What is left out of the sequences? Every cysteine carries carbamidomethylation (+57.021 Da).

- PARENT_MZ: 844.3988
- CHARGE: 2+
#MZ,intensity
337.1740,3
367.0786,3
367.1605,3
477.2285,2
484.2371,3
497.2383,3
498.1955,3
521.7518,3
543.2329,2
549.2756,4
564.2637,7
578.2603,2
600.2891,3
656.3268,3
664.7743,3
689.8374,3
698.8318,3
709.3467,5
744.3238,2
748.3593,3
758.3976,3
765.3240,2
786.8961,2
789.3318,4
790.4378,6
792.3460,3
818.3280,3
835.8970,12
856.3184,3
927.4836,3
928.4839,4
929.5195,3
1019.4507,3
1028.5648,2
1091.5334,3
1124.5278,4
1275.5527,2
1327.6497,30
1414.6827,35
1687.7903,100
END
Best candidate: SWSPDSTHLLSASGDK
Probability: 0.75
Lower-ranked matches: none close
Observed mass: 1686.783 Da
Annotated peaks:
477.2285,y(5)
549.2756,y(11)-18^2+
564.2637,y(6)
698.8318,y(14)-18^2+
790.4378,y(8)
835.8970,parent-17^2+
927.4836,y(9)
1124.5278,b(10)
1327.6497,y(13)
1414.6827,y(14)
1687.7903,parent

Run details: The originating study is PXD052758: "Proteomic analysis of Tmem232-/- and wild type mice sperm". The analysed material came from Mus musculus. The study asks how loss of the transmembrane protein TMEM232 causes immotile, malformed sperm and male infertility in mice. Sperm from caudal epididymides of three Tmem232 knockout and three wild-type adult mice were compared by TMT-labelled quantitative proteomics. Conditions of this sample: material: sperm from caudal epididymis; time: 8 weeks old; multiplexed genotypes: Tmem232 knockout and wild type. The proteins underwent trypsin digestion. The peptides were measured on timsTOF Pro. Fragment peaks have been charge-reduced to 1+ wherever their charge could be determined.